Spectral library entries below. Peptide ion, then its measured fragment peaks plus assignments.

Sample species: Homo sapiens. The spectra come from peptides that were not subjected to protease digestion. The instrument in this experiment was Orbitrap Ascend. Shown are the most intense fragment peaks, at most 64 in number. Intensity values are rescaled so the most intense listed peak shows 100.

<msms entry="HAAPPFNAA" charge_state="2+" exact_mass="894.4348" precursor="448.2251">
<mz>687.024 723.045 683.029 343.016 377.194 621.314 149.023 721.046 377.160 432.087 360.029 430.223 297.082 430.194 395.170 280.141 299.046 184.074 307.155 359.149 825.358 735.360 430.158 110.071 430.089 135.034 405.180 299.081 161.092 223.064 118.123 394.139 456.226 666.384 120.081 151.042 403.700 366.653 341.138 229.155 175.096 209.103 359.028 412.181 129.103 341.018 262.130 342.181 416.187 313.144 225.043 331.156 399.156 361.165 670.526 189.101 412.148 158.093 307.201 377.128 395.137 201.123 386.047 368.123</mz>
<RelativeIntensity>100 62 50 37 35 28 28 26 19 17 16 14 14 13 12 11 10 10 9 9 8 8 8 8 8 6 6 6 6 6 6 6 6 6 5 5 5 5 5 5 5 5 5 5 5 5 4 4 4 4 4 4 4 4 4 4 4 3 3 3 3 3 3 3</RelativeIntensity>
<ion>"" "" "" "" "b4" "b6" "" "" "" "" "" "" "" "" "" "b3" "" "" "" "" "" "b7" "" "H immonium" "" "" "y4-NH3" "" "y2" "" "" "" "" "" "F immonium" "" "b8 2+" "" "" "" "" "b2" "" "" "" "" "b3-H2O" "" "" "" "" "" "" "" "" "b4 2+" "" "" "" "" "" "" "" ""</ion>
</msms>
Certainty: 99%

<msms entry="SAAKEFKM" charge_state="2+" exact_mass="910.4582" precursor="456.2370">
<mz>129.102 911.461 753.398 131.082 411.223 604.346 882.550 203.103 120.081 683.380 297.145 634.320 166.086 438.217 390.716 780.425 159.076 569.250 150.059 447.745 1073.493 655.387 865.529 200.140 140.071 682.363 937.478 487.255 184.074 278.154 412.721 486.710 185.092 173.081 110.071 405.212 612.348 276.171 425.223 144.066 135.034 195.076 133.032 495.732 476.251 873.342 477.705 231.098 856.276 395.122 133.086 501.222 271.144 412.248 411.189 606.327 416.703 358.209 213.087 501.314 265.156 438.251 536.254 542.224</mz>
<RelativeIntensity>100 99 65 60 49 44 36 27 25 23 21 21 20 19 19 18 18 18 18 17 16 15 14 14 13 13 13 12 12 12 12 12 12 11 11 10 10 10 9 9 9 9 9 9 9 9 9 9 9 8 8 8 8 7 7 7 7 7 7 7 6 6 6 6</RelativeIntensity>
<ion>"" "precursor" "y6" "a2" "" "" "" "" "F immonium" "" "" "b6" "" "" "" "" "b2" "" "y1" "" "" "" "" "" "" "y5" "" "b5" "" "y2" "y7 2+" "" "" "" "" "internal KEF" "" "" "y3" "" "" "" "" "" "internal AKEF" "" "" "" "" "" "" "" "" "" "" "a6" "" "b4" "" "" "" "" "y4-H2O" ""</ion>
</msms>
Certainty: 99%

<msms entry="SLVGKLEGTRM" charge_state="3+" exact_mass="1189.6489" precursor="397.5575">
<mz>257.138 173.129 706.355 593.271 891.473 257.197 239.154 990.538 186.124 464.229 343.155 361.167 271.143 379.175 380.147 315.159 417.728 181.086 325.144 219.135 151.075 137.060 201.124 177.091 297.149 575.317 135.081 155.070 331.165 283.133 119.085 285.191 133.086 408.704 379.118 193.086 185.096 155.107 575.264 380.265 333.170 450.212 279.138 213.088 833.003 688.350 315.123 865.517 307.134 240.134 716.345 263.128 333.132 570.853 379.084 235.133 265.122 493.287 261.127 561.468 399.697 315.041 525.693 379.233</mz>
<RelativeIntensity>100 48 41 26 25 24 20 15 14 13 8 7 7 6 5 5 4 4 4 4 4 3 3 3 3 3 3 3 3 3 3 3 3 2 2 2 2 2 2 2 2 2 2 2 2 2 2 2 2 2 2 2 2 2 2 1 1 1 1 1 1 1 1 1</RelativeIntensity>
<ion>"" "a2" "y6" "y5" "y8" "" "" "y9" "" "y4" "" "" "" "" "" "" "y7 2+" "" "" "" "" "" "b2" "" "" "" "" "" "" "" "" "internal VGK" "" "" "" "" "" "" "y5-H2O" "" "" "" "" "" "" "y6-H2O" "" "" "" "" "" "" "" "" "" "" "" "" "" "" "" "" "" ""</ion>
</msms>
Certainty: 99%

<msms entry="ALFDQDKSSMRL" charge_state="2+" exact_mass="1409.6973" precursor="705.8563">
<mz>1410.705 1226.585 1079.518 1297.619 964.489 721.403 836.431 609.310 593.308 689.360 157.134 133.086 120.081 1339.676 1279.610 319.138 155.070 696.852 474.233 506.276 363.164 177.112 173.081 275.112 657.364 473.742 1209.557 185.129 447.224 217.107 243.123 407.191</mz>
<RelativeIntensity>100 31 11 10 7 7 6 5 5 5 5 5 4 3 3 3 2 2 2 2 2 2 1 1 1 1 1 1 1 1 1 1</RelativeIntensity>
<ion>"precursor" "y10" "y9" "" "y8" "y6" "y7" "" "y5" "" "a2" "" "F immonium" "y11" "b11" "" "" "precursor-H2O 2+" "y8-NH3 2+" "y4" "" "" "" "" "" "y8-H2O 2+" "y10-NH3" "b2" "b4" "" "" ""</ion>
</msms>
Certainty: 99%